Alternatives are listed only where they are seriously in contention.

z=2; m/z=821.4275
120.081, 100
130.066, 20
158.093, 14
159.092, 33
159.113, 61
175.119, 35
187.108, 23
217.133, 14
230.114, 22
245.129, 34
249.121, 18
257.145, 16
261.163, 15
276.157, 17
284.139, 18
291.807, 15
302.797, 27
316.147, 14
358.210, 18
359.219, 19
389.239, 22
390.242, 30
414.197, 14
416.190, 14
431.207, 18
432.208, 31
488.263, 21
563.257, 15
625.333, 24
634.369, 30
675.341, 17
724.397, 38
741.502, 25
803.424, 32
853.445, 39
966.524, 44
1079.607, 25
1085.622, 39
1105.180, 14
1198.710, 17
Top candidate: ADFTQLIEVSLSYR (0.90)
Mods: none
Formula: C74H116N18O24
Precursor error: -0.3 ppm
Intensity explained: 32%
Bonds covered: 6 of 13
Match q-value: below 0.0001
Residues the ladder does not order: A1-Q5, S10-Y13
Peak labels: 175.12: y1; 625.33: y5; 724.40: y6; 853.45: y7; 966.52: y8; 1079.61: y9; 563.26: b5; 158.09: y1-NH3; 120.08: imm(F)

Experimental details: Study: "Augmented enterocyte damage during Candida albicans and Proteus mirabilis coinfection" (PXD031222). Species in the dataset: Candida albicans and Proteus mirabilis HI4320. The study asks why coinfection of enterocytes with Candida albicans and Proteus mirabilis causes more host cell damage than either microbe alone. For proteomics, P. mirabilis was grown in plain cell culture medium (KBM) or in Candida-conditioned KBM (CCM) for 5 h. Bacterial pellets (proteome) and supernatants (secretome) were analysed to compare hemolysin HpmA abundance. Experimental condition: strain: HI4320; medium: KBM cell culture medium; treatment: none (unconditioned medium); time: 5 h. Cleavage enzyme: trypsin. The instrument was Q Exactive HF.